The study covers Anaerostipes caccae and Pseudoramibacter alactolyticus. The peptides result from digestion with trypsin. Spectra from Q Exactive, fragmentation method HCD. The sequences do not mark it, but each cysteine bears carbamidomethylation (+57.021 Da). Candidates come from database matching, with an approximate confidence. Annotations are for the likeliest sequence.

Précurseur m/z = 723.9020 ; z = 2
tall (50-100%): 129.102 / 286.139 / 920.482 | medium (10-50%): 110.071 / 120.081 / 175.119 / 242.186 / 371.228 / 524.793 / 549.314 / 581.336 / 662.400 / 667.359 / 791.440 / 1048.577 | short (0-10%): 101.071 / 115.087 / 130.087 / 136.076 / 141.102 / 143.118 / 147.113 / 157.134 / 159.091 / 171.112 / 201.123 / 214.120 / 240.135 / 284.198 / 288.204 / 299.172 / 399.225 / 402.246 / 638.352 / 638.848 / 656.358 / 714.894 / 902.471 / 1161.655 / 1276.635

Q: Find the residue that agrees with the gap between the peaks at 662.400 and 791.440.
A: The residue mass of glutamate (E) is 129.043, which matches the gap of 129.040.

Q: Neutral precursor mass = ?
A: Neutral mass = 2 × (m/z − 1.00728) = 1445.789 Da.

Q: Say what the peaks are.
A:
120.081 imm(F)
143.118 a2
171.112 b2
175.119 y1
242.186 internal LK
286.139 b3
288.204 y2
371.228 a4
399.225 b4
402.246 y3
524.793 y8^2
549.314 y4
581.336 y9^2
638.352 b6-18
638.848 y10^2
656.358 b6
662.400 y5
667.359 y11^2
714.894 p-18^2
791.440 y6
902.471 y7-18
920.482 y7
1048.577 y8
1161.655 y9

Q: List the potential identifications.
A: LGDLKEELFNLR, probability 99%

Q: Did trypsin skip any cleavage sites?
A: Yes; the enzyme missed 1, after K5.

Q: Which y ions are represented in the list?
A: y1, y2, y3, y4, y5, y6, y7, y8, y9, y10 and y11.

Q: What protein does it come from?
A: Large ribosomal subunit protein uL29 (rpmC, E6MHL8, Pseudoramibacter alactolyticus), residues 20 to 31.

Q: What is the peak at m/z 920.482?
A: m/z 920.482 is identified as y7, representing the last 7 residues (EELFNLR), charge 1+.